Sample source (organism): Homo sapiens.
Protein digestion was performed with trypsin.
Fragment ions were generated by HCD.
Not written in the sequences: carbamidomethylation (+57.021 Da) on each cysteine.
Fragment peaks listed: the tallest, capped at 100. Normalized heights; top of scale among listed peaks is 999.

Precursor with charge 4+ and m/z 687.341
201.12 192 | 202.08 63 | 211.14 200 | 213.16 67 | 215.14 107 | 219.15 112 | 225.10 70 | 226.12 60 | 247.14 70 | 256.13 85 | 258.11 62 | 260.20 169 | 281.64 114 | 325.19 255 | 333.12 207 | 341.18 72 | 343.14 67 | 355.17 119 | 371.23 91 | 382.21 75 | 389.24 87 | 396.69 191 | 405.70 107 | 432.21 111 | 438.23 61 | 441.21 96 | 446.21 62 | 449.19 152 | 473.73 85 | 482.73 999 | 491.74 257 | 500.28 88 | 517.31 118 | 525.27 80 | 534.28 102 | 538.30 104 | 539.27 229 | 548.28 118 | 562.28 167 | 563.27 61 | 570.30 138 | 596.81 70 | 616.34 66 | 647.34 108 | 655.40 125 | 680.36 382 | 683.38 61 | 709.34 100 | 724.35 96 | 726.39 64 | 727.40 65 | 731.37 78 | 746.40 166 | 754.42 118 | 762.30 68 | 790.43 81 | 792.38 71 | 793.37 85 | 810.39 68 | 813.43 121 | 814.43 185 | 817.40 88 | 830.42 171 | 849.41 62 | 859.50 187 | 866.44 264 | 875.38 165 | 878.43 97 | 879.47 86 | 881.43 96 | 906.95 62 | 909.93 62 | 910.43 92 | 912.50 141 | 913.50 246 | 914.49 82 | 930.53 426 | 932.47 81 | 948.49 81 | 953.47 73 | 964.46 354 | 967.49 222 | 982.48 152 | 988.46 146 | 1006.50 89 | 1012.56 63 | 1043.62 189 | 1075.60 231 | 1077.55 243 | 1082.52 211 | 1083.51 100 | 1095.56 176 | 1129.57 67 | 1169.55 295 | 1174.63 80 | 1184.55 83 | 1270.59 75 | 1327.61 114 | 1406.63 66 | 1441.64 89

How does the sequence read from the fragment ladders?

The precursor ion (m/z 687.341, charge 4+) has a neutral mass of 2745.335 Da.

The y ladder begins at 19.018 (water plus a proton) and is read from the C-terminus:
y2 260.20: +241.18 = possibly K + L/I
y3 389.24: +129.04 = E
y4 517.31: +128.07 = Q
y5 680.36: +163.05 = Y
y6 866.44: +186.08 = W
y7 967.49: +101.05 = T
y8 1082.52: +115.03 = D
y9 1169.55: +87.03 = S
y10 1270.59: +101.04 = T
y11 1327.61: +57.02 = G
y12 1441.64: +114.03 = N
Final y -> MH+: 1304.70 = a gap (residues unknown)

For the b series, read from the N-terminus and start from a proton (1.007):
b2 225.10: +224.09 = possibly H + S
b4 449.19: +224.09 = possibly H + S
b5 562.28: +113.09 = L/I
b6 709.34: +147.06 = F
b7 810.39: +101.05 = T
b8 881.43: +71.04 = A
b9 982.48: +101.05 = T
b10 1095.56: +113.08 = L/I

The complement of y 1441.64 lies 210.15 from b 1095.56: possibly L/I + P

Combined: (224.09 Da)(224.09 Da)LFTATL(210.15 Da)NGTSDTWYQE(241.18 Da). These steps give only the mass of each gap. Each L may be isoleucine.

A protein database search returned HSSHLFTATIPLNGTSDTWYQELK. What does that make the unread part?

HS weighs 224.091, for the gap of 224.09.
SH weighs 224.091, for the gap of 224.09.
PL weighs 210.137, for the gap of 210.15.
LK weighs 241.179, for the gap of 241.18.
Its calculated mass is 2745.340 Da, and the precursor gives 2745.335.

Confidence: 99%
Matched peaks: 211.14 int(IP); 215.14 int(TI); 225.10 b2; 258.11 int(QE); 260.20 y2; 281.64 b5 2+; 325.19 int(PLN); 355.17 b6 2+; 371.23 y3-H2O; 382.21 int(PLNG); 389.24 y3; 396.69 b7-H2O 2+; 405.70 b7 2+; 432.21 b8-H2O 2+; 441.21 b8 2+; 449.19 b4; 482.73 b9-H2O 2+; 491.74 b9 2+; 517.31 y4; 534.28 a5; 539.27 b10-H2O 2+; 548.28 b10 2+; 562.28 b5; 596.81 b11 2+; 680.36 y5; 709.34 b6; 792.38 b7-H2O; 810.39 b7; 817.40 y14-H2O 2+; 849.41 y6-NH3; 866.44 y6; 881.43 b8; 964.46 b9-H2O; 967.49 y7; 982.48 b9; 1077.55 b10-H2O; 1082.52 y8; 1095.56 b10; 1169.55 y9; 1270.59 y10; 1327.61 y11; 1441.64 y12